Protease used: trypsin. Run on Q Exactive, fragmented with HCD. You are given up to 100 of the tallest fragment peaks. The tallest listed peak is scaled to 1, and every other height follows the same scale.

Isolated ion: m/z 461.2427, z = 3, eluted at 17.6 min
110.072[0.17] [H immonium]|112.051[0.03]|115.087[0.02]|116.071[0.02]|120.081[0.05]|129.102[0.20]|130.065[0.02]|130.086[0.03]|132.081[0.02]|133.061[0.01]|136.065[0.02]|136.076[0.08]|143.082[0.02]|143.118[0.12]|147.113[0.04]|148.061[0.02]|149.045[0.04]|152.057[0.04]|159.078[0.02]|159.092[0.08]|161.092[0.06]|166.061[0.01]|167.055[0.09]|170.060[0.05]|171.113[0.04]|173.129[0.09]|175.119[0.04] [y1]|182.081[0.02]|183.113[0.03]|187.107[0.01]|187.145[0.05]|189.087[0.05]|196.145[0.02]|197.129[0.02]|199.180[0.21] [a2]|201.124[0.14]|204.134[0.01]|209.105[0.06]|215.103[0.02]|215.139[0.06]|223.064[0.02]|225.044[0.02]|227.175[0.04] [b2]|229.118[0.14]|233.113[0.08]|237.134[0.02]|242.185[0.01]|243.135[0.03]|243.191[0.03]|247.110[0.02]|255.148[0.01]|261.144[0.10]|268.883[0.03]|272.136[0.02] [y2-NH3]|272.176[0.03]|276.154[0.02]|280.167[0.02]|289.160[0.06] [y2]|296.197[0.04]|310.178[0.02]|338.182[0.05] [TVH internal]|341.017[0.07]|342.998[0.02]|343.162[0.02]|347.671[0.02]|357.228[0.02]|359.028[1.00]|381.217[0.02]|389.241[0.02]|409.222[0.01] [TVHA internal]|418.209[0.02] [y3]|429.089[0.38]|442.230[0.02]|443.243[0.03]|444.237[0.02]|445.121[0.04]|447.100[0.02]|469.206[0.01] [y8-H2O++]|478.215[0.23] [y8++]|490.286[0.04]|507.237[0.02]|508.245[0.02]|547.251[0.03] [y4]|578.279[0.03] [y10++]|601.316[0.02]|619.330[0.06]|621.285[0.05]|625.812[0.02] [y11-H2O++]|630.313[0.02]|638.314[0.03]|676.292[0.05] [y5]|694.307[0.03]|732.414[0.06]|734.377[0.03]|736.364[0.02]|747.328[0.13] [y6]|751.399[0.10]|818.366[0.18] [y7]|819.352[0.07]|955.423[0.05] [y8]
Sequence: LLTVHAAEEENR
Confidence: secure
Precursor error: +4.7 ppm
Explained intensity: 23%
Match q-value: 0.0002
Order taken from the database: T3-V4